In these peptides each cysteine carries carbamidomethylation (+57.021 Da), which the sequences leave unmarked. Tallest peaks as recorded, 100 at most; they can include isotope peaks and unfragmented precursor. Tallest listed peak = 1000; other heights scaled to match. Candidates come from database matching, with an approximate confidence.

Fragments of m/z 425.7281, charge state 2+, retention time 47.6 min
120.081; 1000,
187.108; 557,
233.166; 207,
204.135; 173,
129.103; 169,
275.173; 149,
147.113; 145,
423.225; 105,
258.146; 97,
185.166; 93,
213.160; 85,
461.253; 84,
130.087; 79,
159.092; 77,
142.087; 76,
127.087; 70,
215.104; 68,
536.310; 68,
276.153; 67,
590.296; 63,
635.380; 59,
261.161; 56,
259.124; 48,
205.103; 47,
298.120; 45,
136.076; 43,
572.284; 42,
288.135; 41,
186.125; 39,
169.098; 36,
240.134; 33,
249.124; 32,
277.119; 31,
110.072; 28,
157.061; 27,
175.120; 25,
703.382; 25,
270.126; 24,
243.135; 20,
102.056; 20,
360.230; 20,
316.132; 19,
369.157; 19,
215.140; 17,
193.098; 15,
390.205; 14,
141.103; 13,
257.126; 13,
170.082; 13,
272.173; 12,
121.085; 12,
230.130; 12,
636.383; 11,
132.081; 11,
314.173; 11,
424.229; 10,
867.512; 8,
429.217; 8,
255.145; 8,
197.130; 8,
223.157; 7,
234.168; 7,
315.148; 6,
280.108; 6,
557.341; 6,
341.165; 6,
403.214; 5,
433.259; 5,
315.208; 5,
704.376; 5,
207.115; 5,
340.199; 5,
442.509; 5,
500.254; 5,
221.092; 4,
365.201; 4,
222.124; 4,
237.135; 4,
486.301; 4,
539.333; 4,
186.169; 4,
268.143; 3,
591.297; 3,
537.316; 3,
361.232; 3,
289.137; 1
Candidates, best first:
1. FLEWAGK (prob. 0.99)
Chemical formula: C42H59N9O10
Theoretical neutral mass: 849.4385 Da
Mass error: +3.7 ppm
Matched intensity: 70%
Bonds covered: 6 of 6
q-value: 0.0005
Measured neutral mass: 849.442 Da
Residues whose order the peaks leave open: none
What each peak is:
102.056,imm(E)
120.081,imm(F)
121.085,imm(F) M+1
129.103,y1-H2O
130.087,y1-NH3
147.113,y1
159.092,imm(W)
186.125,y2-H2O
187.108,y2-NH3
204.135,y2
215.140,int(LE-CO)
233.166,a2
234.168,a2 M+1
243.135,int(LE)
258.146,y3-NH3
261.161,b2
275.173,y3
288.135,int(EW-CO)
289.137,int(EW-CO) M+1
298.120,int(EW-H2O)
315.148,int(WAG)
316.132,int(EW)
390.205,b3
429.217,int(LEW)
461.253,y4
500.254,int(LEWA)
572.284,y5-H2O
590.296,y5
591.297,y5 M+1
703.382,y6

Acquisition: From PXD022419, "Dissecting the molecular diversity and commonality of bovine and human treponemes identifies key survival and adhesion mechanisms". Digest: trypsin. Instrument for these spectra: Q Exactive.